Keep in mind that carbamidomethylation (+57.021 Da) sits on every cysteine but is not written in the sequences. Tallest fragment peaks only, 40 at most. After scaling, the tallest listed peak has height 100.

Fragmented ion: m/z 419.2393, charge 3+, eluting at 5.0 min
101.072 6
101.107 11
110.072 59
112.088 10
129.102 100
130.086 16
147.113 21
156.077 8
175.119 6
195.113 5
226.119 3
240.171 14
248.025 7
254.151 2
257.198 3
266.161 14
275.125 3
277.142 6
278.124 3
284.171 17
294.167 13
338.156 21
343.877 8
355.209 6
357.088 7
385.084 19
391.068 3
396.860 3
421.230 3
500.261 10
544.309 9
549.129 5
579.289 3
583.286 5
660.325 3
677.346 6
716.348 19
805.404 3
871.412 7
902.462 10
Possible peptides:
1) KKPPQQQHHK, probability 99%
PTMs: none | Theoretical neutral mass: 1254.6945 Da | Explained intensity: 69% | Protein: Ankyrin repeat domain-containing protein 17 (ANKRD17, O75179) | Observed mass: 1254.696 Da | Order taken from the database: none
Fragment matches:
mz,ion
101.072,Q immonium
101.107,a1
110.072,H immonium
129.102,b2++
130.086,y1-NH3
147.113,y1
195.113,internal PP
226.119,internal PQ
240.171,b2-NH3
257.198,b2
266.161,y2-H2O
275.125,internal HH
284.171,y2
421.230,y3
500.261,y8++
579.289,internal PPQQQ
660.325,y5-NH3
677.346,y5
716.348,internal PPQQQH
805.404,y6
902.462,y7

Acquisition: The sample was prepared from Homo sapiens. The sample: material: cell line; strain: JHOS4. Proteins were subjected to digestion with trypsin. Fragmentation: HCD.